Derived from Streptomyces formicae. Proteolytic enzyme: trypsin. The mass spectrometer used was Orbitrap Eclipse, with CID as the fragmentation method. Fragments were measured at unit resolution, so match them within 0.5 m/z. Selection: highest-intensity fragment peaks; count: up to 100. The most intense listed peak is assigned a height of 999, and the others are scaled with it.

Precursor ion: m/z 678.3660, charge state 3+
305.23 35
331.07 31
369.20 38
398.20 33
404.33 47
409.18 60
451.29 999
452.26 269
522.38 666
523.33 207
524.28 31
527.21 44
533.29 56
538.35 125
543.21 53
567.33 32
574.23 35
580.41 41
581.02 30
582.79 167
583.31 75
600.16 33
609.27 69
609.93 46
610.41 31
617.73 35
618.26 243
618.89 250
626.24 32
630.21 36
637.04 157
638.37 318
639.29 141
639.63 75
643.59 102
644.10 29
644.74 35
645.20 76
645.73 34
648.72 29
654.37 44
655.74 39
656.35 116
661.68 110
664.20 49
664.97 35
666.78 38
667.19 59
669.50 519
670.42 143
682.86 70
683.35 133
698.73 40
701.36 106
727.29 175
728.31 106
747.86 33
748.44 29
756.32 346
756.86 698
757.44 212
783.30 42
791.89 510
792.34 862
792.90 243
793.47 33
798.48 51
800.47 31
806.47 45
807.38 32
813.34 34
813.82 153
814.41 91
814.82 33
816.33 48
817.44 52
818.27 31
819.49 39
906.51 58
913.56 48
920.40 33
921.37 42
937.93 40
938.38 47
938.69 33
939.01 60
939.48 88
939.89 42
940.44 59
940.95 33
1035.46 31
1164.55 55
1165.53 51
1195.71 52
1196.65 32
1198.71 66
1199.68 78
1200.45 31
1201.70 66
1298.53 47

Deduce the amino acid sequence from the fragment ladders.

With m/z 678.3660 and charge 3+, the precursor has a neutral mass of 2032.076 Da.

y ladder as read from the C-terminus, with water plus a proton (19.018) as the base:
y1 451.29: +432.27 = K(+304.21)
y2 522.38: +71.09 = A
y3 669.50: +147.12 = F
y4 798.48: +128.98 = E
y 1298.53: +500.05 = a gap, not read here
MH+ minus the last y ion: 734.55 = a gap, not read here

b ladder, starting at 1.007 for a proton, read from the N-terminus:
b1 404.33: +403.32 = V with the terminal +304.21
b2 567.33: +163.00 = Y
b3 638.37: +71.04 = A
b5 806.47: +168.10 = a gap, perhaps A + P
b6 920.40: +113.93 = N
b7 1035.46: +115.06 = D
b8 1164.55: +129.09 = E

b 638.37 plus y 1298.53 differs from the neutral mass plus two protons by 97.19 = P
b 806.47 plus y 1298.53 differs from the neutral mass plus two protons by 70.91 = A
b 1164.55 plus y 798.48 differs from the neutral mass plus two protons by 71.06 = A

[TMTpro]-VYAPANDEAEFAK[TMTpro] matches; calculated mass 2032.076 Da.

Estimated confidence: very strong
Ions assigned:
451.29 y1
792.34 b12²⁺
756.86 b11²⁺
522.38 y2
669.50 y3
638.37 b3
452.26 y1 M+1
618.26 b9²⁺
523.33 y2 M+1
582.79 b8²⁺
670.42 y3 M+1
639.29 b3 M+1
1164.55 b8
798.48 y4
1165.53 b8 M+1
1298.53 y9
404.33 b1
806.47 b5
920.40 b6
567.33 b2
1035.46 b7